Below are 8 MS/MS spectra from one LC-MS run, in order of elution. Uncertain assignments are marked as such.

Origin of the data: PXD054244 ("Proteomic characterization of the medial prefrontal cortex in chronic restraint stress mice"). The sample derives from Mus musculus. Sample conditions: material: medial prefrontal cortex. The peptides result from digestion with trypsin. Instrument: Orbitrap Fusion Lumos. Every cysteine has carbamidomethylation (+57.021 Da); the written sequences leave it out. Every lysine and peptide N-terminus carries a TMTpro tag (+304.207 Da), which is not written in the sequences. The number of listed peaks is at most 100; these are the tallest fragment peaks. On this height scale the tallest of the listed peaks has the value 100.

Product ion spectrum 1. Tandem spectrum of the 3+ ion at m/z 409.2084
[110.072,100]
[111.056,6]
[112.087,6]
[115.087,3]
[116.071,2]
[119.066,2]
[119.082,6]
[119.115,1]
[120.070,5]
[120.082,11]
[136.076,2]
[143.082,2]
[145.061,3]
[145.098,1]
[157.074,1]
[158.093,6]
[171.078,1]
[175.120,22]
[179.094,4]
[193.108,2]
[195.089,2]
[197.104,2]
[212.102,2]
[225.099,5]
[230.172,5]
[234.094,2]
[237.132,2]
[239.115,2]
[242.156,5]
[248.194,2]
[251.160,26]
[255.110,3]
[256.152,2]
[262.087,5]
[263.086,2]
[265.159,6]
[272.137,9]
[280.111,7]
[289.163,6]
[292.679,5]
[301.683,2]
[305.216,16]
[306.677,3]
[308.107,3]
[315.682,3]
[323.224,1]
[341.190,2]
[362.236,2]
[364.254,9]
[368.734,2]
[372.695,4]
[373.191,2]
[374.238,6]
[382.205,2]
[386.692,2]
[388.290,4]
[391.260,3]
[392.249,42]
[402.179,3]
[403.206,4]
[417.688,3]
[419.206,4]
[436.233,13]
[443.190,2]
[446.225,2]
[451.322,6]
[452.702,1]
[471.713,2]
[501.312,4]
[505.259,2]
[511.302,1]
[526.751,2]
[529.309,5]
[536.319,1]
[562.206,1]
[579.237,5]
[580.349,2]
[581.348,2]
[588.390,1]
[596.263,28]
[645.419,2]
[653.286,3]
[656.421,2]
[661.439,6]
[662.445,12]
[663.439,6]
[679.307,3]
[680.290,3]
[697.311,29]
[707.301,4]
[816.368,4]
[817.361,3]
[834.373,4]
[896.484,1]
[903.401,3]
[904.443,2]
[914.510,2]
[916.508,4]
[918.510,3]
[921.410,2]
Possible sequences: {"SHTCFNR": 0.90}
Share of listed intensity explained: 63%
Bond coverage: 6 of 6
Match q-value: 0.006
Ion assignments: Imm-H = 110.07; b1 = 392.25; y5 = 697.31; y4 = 596.26; y1 = 175.12; tag ion = 305.22; y3 = 436.23; Imm-F = 120.08; a1 = 364.25; y2-NH3 = 272.14; int. CF-CO = 280.11; y1-NH3 = 158.09; b2++ = 265.16; Imm-R-NH3 = 112.09; y2 = 289.16; b2 = 529.31; y4-NH3 = 579.24; int. TC = 262.09; precursor-H2O+++ = 403.21; a2 = 501.31; y3-NH3 = 419.21; y6 = 834.37; y6-H2O = 816.37; y5-NH3 = 680.29; y5-H2O = 679.31; y6++ = 417.69; b3++ = 315.68; b3-H2O++ = 306.68; int. CF = 308.11; int. HT = 239.12; b4-H2O++ = 386.69; b2-H2O++ = 256.15; b2-H2O = 511.30

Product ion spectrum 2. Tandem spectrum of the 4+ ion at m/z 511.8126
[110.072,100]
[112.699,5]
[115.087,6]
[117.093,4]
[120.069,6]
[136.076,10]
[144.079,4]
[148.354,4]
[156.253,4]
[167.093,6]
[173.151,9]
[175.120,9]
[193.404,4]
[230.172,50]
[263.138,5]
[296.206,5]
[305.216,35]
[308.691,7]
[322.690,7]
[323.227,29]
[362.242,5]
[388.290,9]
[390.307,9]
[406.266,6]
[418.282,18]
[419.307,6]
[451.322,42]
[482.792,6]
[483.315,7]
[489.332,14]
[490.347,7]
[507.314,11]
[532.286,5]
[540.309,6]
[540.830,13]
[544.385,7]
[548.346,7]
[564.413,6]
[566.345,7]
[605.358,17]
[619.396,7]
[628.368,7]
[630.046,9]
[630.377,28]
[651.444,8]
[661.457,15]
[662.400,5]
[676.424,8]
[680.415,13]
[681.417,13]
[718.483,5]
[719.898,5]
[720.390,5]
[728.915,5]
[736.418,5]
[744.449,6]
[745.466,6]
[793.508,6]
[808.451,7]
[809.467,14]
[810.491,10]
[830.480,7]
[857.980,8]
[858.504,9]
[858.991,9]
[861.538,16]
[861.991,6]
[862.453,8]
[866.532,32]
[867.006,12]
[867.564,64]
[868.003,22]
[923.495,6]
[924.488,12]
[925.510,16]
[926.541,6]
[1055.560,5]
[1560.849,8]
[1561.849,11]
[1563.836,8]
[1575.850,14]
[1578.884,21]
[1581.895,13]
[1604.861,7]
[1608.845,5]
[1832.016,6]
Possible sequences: {"IKDDEIRDK": 0.70}
Ion assignments: y1 = 451.32; tag ion = 305.22; b5++ = 605.36; b4++ = 540.83; precursor-H2O++++ = 507.31; a1 = 390.31; y2 = 566.35; b3++ = 483.32; y2-H2O = 548.35; y6++ = 540.31; y5++ = 482.79

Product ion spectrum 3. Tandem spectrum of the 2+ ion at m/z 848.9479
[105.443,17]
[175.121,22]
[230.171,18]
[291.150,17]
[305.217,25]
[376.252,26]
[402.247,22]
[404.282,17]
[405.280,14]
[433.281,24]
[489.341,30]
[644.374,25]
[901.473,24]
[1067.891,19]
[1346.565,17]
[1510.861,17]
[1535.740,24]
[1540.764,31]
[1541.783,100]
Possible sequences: {"QYAEQELEQVR": 0.85}
Share of listed intensity explained: 32%
Bond coverage: 5 of 10
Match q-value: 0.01
Ion assignments: tag ion = 305.22; y5 = 644.37; y7 = 901.47; b1 = 433.28; y1 = 175.12; y3 = 402.25; a1 = 405.28

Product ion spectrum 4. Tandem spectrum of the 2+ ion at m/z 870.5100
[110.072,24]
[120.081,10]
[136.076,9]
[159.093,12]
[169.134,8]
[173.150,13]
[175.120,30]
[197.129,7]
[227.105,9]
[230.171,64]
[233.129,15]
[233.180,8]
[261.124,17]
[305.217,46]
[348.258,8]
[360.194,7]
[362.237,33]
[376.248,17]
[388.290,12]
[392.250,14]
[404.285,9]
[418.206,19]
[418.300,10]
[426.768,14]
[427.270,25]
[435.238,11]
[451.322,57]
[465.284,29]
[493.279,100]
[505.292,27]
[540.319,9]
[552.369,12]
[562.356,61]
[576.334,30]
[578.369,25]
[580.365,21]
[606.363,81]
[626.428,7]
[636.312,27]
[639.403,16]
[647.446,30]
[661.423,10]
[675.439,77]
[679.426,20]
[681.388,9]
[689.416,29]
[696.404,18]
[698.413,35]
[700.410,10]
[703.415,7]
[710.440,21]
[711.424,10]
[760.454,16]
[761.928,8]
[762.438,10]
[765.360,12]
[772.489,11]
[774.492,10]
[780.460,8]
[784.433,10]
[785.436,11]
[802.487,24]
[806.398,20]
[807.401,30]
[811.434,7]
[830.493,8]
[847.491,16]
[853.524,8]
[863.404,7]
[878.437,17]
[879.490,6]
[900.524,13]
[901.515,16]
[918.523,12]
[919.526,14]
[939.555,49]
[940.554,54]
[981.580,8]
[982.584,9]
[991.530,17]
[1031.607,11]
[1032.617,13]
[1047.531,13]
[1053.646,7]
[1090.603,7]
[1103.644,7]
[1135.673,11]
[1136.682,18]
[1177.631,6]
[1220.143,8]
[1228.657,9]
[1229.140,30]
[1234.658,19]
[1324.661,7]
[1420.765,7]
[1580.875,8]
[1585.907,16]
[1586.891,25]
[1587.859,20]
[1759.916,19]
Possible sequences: unassigned

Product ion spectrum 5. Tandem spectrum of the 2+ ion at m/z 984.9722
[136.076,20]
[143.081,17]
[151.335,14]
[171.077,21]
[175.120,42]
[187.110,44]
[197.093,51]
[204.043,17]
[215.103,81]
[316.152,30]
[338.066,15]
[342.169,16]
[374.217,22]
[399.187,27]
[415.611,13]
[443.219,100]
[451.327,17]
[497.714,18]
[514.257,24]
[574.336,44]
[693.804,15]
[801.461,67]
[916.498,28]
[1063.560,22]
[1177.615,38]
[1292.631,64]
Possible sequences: no reliable match

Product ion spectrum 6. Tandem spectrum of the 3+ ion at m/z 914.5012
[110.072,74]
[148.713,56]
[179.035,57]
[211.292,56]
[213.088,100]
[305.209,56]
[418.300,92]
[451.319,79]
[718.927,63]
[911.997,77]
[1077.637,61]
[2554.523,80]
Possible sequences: not identified

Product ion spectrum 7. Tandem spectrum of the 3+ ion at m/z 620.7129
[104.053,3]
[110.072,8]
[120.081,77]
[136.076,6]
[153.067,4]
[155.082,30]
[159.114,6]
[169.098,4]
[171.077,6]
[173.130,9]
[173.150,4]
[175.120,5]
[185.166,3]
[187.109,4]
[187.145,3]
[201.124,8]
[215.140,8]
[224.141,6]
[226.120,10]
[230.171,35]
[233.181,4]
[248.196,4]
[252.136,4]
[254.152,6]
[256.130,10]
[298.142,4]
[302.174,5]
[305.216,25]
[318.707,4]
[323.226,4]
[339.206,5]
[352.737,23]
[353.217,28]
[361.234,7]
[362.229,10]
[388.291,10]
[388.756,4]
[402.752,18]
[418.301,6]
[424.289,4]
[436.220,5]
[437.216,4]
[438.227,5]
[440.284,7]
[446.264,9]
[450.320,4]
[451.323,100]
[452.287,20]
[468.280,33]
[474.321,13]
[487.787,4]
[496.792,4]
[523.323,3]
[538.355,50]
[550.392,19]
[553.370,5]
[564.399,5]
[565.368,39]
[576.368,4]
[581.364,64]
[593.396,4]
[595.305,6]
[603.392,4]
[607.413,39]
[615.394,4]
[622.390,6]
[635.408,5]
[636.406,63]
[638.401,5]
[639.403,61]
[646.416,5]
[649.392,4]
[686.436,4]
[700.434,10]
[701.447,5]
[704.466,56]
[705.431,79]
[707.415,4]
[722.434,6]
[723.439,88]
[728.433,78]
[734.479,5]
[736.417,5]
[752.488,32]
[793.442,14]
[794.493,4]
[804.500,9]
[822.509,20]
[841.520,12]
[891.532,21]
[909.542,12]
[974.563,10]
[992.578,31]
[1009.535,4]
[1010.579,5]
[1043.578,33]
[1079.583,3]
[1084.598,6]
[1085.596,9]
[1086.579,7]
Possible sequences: {"YLFLSDLPGVK": 0.98}
Share of listed intensity explained: 37%
Bond coverage: 9 of 10
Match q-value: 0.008
Ion assignments: y1 = 451.32; b3 = 728.43; Imm-F = 120.08; b2 = 581.36; y4 = 704.47; y3 = 607.41; b6 = 1043.58; b1 = 468.28; tag ion = 305.22; y4++ = 352.74; y2 = 550.39; b4 = 841.52; a3 = 700.43; a1 = 440.28; Imm-Y = 136.08; int. PGV = 254.15; a2 = 553.37
Likely interfering peptide: FLASVSTVLTSK (3+), giving y2 = 538.36; b2 = 565.37; b3 = 636.41; y3 = 639.40; b4 = 723.44; y4 = 752.49; b5 = 822.51; b6 = 909.54

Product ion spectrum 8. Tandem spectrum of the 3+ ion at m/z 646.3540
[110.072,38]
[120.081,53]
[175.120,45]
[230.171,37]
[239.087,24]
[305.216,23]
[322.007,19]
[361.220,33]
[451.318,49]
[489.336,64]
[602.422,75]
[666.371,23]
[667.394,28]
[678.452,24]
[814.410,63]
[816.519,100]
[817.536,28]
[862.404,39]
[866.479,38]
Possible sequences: no peptide assigned